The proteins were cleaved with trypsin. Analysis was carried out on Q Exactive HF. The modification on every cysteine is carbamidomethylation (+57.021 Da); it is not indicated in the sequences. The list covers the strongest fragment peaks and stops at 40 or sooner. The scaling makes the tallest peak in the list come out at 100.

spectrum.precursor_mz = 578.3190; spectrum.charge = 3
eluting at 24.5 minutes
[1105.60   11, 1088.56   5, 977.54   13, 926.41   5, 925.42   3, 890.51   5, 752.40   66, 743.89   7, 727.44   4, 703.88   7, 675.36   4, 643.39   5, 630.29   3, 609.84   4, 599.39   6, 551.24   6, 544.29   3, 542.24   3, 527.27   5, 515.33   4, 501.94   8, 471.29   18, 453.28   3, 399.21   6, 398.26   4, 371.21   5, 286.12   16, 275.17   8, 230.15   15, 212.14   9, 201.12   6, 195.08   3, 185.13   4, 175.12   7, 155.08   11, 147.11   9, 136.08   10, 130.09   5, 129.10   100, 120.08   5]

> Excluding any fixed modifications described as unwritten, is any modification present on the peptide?
The answer is no.

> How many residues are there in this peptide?
The peptide has 16 residues.

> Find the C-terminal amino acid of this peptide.
K = lysine.

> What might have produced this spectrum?
- TKPGMLQSYQKPVGAK (confident)

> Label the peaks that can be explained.
129.10 is y1-H2O; 130.09 is y1-NH3; 136.08 is imm Y; 147.11 is y1; 155.08 is int PG; 201.12 is y2-NH3; 212.14 is b2-H2O; 230.15 is b2; 275.17 is y3; 286.12 is int PGM; 399.21 is int PGML; 453.28 is int QKPV; 471.29 is y5; 501.94 is y14^3; 599.39 is y6; 609.84 is y11^2; 675.36 is y12^2; 703.88 is y13^2; 727.44 is y7; 743.89 is y14-NH3^2; 752.40 is y14^2; 890.51 is y8; 977.54 is y9; 1105.60 is y10